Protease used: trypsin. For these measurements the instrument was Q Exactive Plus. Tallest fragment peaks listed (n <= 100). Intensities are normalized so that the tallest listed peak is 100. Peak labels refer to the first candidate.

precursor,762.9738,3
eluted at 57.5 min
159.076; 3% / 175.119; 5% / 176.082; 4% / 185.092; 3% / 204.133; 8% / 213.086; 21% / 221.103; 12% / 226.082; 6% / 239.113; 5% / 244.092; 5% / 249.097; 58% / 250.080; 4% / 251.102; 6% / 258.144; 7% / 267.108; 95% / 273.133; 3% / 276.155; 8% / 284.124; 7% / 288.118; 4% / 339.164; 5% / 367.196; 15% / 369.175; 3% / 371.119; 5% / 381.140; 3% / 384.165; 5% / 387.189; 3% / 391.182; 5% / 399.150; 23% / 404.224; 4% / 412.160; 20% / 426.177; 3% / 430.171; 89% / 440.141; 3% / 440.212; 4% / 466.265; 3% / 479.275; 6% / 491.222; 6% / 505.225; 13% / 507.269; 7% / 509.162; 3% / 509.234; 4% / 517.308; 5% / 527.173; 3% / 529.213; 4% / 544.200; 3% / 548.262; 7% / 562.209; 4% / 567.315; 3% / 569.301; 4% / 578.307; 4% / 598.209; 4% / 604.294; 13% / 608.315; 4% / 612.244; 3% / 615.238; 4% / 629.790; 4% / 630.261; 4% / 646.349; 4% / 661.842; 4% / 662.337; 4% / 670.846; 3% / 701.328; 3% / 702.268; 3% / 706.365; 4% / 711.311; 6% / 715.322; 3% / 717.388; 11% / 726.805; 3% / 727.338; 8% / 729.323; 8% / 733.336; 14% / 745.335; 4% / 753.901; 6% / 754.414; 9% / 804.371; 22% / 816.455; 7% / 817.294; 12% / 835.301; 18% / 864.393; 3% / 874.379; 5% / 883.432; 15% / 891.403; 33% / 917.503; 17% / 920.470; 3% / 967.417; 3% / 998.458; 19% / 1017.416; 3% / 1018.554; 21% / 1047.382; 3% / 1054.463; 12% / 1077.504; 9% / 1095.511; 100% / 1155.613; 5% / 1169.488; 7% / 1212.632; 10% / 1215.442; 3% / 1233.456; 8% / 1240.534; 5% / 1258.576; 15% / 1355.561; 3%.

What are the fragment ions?
- 226.082: b2-H2O
- 244.092: b2
- 258.144: y2-H2O
- 276.155: y2
- 284.124: int PDA
- 288.118: int SAE
- 371.119: b4-NH3
- 387.189: int SAEV
- 391.182: y3
- 399.150: int DPDA
- 505.225: y4
- 544.200: b6-H2O
- 562.209: b6
- 604.294: y5
- 615.238: b7-H2O
- 702.268: b8-H2O
- 715.322: y6-H2O
- 726.805: y13^2
- 733.336: y6
- 804.371: y7
- 817.294: b9-H2O
- 835.301: b9
- 874.379: y8-NH3
- 891.403: y8
- 1047.382: b11
- 1054.463: y9
- 1169.488: y10
- 1215.442: b13-H2O
- 1233.456: b13
- 1240.534: y11
- 1355.561: y12

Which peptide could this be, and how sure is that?
1. QDGSSSASDPDADYSAEVNDEK, probability 99%

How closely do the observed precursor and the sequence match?
Referenced to the computed m/z of 762.9754, the error is -2.1 ppm.

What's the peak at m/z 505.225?
m/z 505.225, ion y4, the last 4 residues (NDEK), charge 1+.

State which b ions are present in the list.
b2, b6, b9, b11 and b13.